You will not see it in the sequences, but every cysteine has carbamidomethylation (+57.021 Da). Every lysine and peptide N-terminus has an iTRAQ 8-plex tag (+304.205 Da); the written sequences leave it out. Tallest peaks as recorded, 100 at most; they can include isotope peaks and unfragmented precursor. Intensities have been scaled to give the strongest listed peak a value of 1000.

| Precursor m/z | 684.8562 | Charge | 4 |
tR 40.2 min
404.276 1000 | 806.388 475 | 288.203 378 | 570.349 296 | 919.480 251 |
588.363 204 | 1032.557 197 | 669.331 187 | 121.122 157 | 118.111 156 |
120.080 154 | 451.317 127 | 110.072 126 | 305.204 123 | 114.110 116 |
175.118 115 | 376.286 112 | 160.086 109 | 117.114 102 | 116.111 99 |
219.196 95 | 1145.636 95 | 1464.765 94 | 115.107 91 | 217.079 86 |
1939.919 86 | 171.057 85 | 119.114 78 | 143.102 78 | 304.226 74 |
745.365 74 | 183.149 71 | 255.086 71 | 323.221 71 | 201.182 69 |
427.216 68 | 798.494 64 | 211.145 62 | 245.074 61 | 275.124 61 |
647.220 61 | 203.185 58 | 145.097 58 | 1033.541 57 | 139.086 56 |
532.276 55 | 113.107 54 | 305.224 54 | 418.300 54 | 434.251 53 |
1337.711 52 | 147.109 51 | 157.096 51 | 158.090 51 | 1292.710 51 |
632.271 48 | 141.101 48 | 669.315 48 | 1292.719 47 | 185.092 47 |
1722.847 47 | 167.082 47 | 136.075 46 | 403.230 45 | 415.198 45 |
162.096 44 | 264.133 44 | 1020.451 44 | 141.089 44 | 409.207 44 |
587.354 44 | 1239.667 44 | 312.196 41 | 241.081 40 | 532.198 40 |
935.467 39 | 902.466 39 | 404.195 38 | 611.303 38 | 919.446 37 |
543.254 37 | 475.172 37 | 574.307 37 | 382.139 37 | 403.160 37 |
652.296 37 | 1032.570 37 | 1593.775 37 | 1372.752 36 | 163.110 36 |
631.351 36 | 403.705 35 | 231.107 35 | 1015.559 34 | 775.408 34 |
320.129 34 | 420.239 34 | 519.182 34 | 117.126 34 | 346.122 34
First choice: VPSPLTDEEGDFILIHHEDLR - 99%
Molecular formula: C115[13C]7H190N31[15N]O39; Precursor mass error: -4.2 ppm; Share of listed intensity explained: 64%; Bond coverage: 17 of 20; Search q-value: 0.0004; Source protein: Coiled-coil and C2 domain-containing protein 1B (Cc2d1b, Q8BRN9); Residues: 581-601; Organism: Mus musculus; Precursor neutral mass: 2735.396 Da; Order not fixed by the main ion series: P2-S3, P4-L5, G10-D11
Peak labels: imm H at 110.072, reporter ion at 113.107, reporter ion at 114.110, reporter ion at 115.107, reporter ion at 116.111, reporter ion at 117.114, reporter ion at 118.111, reporter ion at 119.114, reporter ion at 121.122, internal PS-28 at 157.096, y1-17 at 158.090, internal PS-18 at 167.082, y1 at 175.118, internal PL-28 at 183.149, internal PS at 185.092, internal PL at 211.145, internal TD at 217.079, internal DE at 245.074, internal HH at 275.124, y2 at 288.203, internal TDE at 346.122, a1 at 376.286, y3 at 403.230, y6^2+ at 403.705, b1 at 404.276, internal PLTD at 427.216, y4 at 532.276, b3-18 at 570.349, b3 at 588.363, internal PSPLTD at 611.303, y5-17 at 652.296, y5 at 669.331, b5 at 798.494, y6 at 806.388, y7-17 at 902.466, y15^2+ at 919.446, y7 at 919.480, y8 at 1032.557, y9 at 1145.636, y10 at 1292.710, y12 at 1464.765, y13 at 1593.775, y14 at 1722.847

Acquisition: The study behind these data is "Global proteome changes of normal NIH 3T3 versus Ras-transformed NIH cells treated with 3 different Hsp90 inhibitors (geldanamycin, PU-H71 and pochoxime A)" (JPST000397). Taxon: Mus musculus. Conditions of this sample: material: cultured fibroblast cells; time: 24 h treatment; medium: DMEM with 10% fetal bovine serum; mixed in run: normal NIH-3T3 and Ras-transformed NIH-3T3 cells treated with vehicle (DMSO), geldanamycin, PU-H71 or pochoxime A. The sample was digested using trypsin. The instrument was TripleTOF 5600.